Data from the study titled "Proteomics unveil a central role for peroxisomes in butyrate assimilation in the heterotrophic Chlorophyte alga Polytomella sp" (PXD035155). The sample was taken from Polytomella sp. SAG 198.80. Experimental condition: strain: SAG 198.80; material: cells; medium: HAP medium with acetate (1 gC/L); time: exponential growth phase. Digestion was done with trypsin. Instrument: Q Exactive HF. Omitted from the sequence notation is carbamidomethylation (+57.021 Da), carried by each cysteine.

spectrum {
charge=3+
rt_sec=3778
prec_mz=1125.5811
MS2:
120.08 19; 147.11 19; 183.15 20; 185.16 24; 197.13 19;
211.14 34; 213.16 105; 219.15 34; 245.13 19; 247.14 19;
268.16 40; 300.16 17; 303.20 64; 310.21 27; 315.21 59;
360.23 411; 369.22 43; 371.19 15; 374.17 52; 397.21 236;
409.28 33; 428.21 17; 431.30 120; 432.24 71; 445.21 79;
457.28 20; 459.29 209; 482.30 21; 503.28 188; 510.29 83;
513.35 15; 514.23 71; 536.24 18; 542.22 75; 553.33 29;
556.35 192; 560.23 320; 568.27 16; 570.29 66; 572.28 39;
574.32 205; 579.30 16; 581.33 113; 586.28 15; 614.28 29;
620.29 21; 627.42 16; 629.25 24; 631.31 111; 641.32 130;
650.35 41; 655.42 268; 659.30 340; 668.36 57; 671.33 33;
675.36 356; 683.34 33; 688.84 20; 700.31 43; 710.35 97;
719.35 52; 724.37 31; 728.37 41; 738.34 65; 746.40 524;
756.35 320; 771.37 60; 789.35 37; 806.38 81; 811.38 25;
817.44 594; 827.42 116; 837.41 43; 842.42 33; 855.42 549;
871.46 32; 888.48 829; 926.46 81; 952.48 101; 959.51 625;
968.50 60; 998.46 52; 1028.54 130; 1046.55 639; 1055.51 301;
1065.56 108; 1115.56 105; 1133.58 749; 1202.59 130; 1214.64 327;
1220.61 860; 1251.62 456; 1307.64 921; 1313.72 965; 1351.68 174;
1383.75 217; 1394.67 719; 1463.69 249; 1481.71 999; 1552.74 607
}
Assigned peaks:
120.08: immonium F
147.11: y1
183.15: internal PL-CO
185.16: a2
197.13: internal VP
211.14: internal PL
213.16: b2
219.15: internal VF-CO
245.13: internal PF
247.14: internal VF
268.16: internal PLG
300.16: internal LGE
303.20: y3
310.21: internal VPL
360.23: b3
371.19: internal GELA
374.17: internal PFE
397.21: internal PLGE
431.30: a4
432.24: y4
445.21: internal PFEA
459.29: b4
503.28: y5
510.29: internal PLGEL
556.35: b5
560.23: internal PFEAD
570.29: internal PVPFE
574.32: y6
581.33: internal PLGELA
627.42: a6
655.42: b6
659.30: internal PFEADV
675.36: y7
688.84: y16-H2O++
746.40: y8
817.44: y9
871.46: y10-NH3
888.48: y10
959.51: y11
1046.55: y12
1115.56: y13-H2O
1133.58: y13
1214.64: b11
1220.61: y14
1307.64: y15
1313.72: b12
1394.67: y16
1463.69: y17-H2O
1481.71: y17
1552.74: y18
Best match: LVFVPVPFEADVPLGELASSSSSSAAAATAAEGVK 0.99
PTMs: none
Chemical formula: C151H240N36O51
Precursor mass error: -2.3 ppm
Backbone bonds with an ion: 24 of 34
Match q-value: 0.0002
From protein: PB1 domain-containing protein (PPAR00522_LOCUS13407, A0A7S0V5M7)
Residues whose order the peaks leave open: L1-V2, P7-D11, P13-L17, G33-V34